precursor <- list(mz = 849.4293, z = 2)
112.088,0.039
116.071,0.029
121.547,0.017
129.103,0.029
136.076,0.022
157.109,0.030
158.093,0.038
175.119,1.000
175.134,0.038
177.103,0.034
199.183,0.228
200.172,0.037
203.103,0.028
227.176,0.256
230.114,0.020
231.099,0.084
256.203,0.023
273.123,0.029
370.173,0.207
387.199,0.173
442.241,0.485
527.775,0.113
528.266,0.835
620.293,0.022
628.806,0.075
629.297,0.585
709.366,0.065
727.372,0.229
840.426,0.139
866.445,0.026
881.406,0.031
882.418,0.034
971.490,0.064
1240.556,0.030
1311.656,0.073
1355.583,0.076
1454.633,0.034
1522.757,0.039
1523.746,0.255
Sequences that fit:
  LLVDSDGDRPSGVPDR, fairly confident, 90%
Molecular formula: C70H116N22O27 | Theoretical neutral mass: 1696.8380 Da | Precursor mass error: +3.5 ppm | Matched intensity: 87% | Backbone bonds with an ion: 7 of 15 | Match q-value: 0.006 | Precursor neutral mass: 1696.844 Da | Order not shown by the fragments: V3-D4, S5-D6, G7-D8, P10-V13, P14-D15
Peak labels:
175.119 → y_1
528.266 → y_10^2
629.297 → y_12^2
442.241 → y_8^2
227.176 → b_2
1523.746 → b_15
727.372 → y_7
199.183 → a_2
370.173 → y_3-17
387.199 → y_3
840.426 → parent-18^2
1355.583 → y_13-17
1311.656 → b_13
709.366 → y_7-18
112.088 → imm(R-17)
158.093 → y_1-17
1240.556 → y_12-17
157.109 → y_1-18
273.123 → y_2-17
866.445 → y_8-17
620.293 → y_12-18^2

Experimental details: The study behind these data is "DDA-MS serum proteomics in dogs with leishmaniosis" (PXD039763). Sample: Canis lupus familiaris. The sample: material: serum; extract: SCX elution 100 mM NH4HCO3. Proteins were cut into peptides with trypsin. Acquisition was done on Q Exactive.